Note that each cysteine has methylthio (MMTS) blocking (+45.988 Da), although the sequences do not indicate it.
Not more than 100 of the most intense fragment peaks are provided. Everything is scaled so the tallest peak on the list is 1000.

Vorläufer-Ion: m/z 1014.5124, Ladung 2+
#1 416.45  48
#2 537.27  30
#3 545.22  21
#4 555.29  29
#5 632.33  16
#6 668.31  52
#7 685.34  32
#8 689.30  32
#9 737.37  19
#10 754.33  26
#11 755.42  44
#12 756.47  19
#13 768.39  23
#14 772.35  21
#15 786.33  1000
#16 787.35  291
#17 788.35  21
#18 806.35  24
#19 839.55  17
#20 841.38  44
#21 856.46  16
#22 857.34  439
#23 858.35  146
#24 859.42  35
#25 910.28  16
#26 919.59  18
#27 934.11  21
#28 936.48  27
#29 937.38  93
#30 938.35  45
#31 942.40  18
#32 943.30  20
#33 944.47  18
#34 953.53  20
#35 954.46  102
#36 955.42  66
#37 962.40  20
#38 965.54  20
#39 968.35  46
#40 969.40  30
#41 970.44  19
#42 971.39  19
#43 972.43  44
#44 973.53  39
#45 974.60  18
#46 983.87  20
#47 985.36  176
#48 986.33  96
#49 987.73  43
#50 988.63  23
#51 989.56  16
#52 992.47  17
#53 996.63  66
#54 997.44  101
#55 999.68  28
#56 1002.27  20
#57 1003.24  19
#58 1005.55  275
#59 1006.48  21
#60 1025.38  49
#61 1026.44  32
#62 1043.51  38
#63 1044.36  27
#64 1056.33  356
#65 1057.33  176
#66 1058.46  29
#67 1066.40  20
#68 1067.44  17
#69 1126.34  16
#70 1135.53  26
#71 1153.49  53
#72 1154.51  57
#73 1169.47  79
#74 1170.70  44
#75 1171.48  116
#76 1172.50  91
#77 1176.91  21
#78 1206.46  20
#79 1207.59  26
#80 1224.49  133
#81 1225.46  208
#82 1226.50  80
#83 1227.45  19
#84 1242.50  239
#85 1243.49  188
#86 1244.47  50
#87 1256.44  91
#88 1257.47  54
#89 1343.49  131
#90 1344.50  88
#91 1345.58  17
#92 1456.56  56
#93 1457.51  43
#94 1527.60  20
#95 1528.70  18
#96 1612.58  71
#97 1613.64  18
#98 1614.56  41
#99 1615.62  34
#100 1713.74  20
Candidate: QWVSALSSIAQAPGSEGPSR - confident
Modified residues: none
Molecular formula: C87H138N26O30
Monoisotopic mass: 2027.0072 Da
Precursor mass error: +1.5 ppm
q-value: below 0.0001
Source protein: Spectrin beta chain (BEMITA_LOCUS6349, A0A9P0F436)
Location: 2349-2368
Species: Bemisia tabaci
Neutral mass: 2027.010 Da
Fragment assignments:
ion	m/z
y5	545.22
y7	689.30
y8	786.33
y9	857.34
y10	985.36
y11	1056.33
y12	1169.47
y13	1256.44
y14	1343.49
y15	1456.56
y16	1527.60
b6	685.34
b7	772.35
b9	972.43
b10	1043.51
b11	1171.48
b12	1242.50
b16	1612.58
y10-NH3	968.35
b6-NH3	668.31
b7-H2O	754.33
b8-H2O	841.38
b9-H2O	954.46
b10-H2O	1025.38
b11-H2O	1153.49
b11-NH3	1154.51
b12-H2O	1224.49
b12-NH3	1225.46
p-H2O^2	1005.55
y8 13C	787.35
y9 13C	858.35
y10-NH3 13C	969.40
y10 13C	986.33
b10 13C	1044.36
y11 13C	1057.33
b11 13C	1172.50
b12-NH3 13C	1226.50
b12 13C	1243.49
y13 13C	1257.47
y14 13C	1344.50
y15 13C	1457.51
y16 13C	1528.70
b16 13C	1613.64

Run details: The sample analysed here came from Bemisia tabaci. Sample conditions: material: whole adult insects; medium: cotton seedlings. Proteins were cut into peptides with trypsin. Source instrument: LTQ Orbitrap Velos. The fragment scans are low resolution (about ±0.5 m/z).